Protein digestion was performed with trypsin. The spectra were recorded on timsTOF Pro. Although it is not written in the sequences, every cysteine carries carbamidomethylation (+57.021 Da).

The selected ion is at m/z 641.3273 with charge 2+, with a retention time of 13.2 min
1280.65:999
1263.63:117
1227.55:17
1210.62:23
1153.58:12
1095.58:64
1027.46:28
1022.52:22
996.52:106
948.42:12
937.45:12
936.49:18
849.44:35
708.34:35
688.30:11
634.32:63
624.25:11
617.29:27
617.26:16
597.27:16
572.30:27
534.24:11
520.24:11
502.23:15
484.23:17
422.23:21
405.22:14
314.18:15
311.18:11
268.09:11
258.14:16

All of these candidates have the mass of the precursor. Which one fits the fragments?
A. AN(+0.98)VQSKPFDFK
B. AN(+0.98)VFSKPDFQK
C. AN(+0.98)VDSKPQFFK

It's B: AN(+0.98)VFSKPDFQK.

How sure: 0.98
Peak labels:
  258.14 a3
  405.22 y3-NH3
  422.23 y3
  502.23 b5-H2O
  520.24 b5
  617.29 y5-NH3
  634.32 y5
  849.44 y7
  996.52 y8
  1095.58 y9
  1210.62 y10